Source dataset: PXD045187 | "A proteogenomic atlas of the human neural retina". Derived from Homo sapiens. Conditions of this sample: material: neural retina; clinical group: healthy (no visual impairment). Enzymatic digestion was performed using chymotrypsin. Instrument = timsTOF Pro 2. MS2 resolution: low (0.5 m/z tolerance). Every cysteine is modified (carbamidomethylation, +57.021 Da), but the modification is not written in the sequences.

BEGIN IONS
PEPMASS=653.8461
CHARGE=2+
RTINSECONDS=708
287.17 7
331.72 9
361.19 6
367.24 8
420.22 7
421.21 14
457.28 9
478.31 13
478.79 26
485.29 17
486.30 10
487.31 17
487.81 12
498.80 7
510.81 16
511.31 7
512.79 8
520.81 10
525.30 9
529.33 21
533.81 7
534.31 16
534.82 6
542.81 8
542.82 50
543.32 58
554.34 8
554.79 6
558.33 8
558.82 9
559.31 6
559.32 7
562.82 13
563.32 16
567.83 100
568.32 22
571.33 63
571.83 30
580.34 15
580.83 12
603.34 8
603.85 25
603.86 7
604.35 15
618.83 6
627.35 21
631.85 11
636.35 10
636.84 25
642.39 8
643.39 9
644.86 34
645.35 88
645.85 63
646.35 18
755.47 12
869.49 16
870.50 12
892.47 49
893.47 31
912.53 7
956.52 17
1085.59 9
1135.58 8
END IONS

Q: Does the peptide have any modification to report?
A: No modification to report.

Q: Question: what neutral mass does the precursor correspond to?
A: Neutral mass = 2 × (m/z − 1.00728) = 1305.678 Da.

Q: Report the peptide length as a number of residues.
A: Its length is 12 residues.

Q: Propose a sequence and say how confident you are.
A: TANKARLNSQGF
Estimated probability: 0.99
Also possible: none found

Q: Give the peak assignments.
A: 892.47 [y_8], 510.81 [y_9++], 567.83 [y_10++], 603.34 [y_11++], 287.17 [b_3], 642.39 [b_6], 755.47 [b_7], 869.49 [b_8], 956.52 [b_9], 542.82 [b_10++], 571.33 [b_11++], 420.22 [y_4-H2O], 421.21 [y_4-NH3], 644.86 [parent-H2O++], 893.47 [y_8 M+1]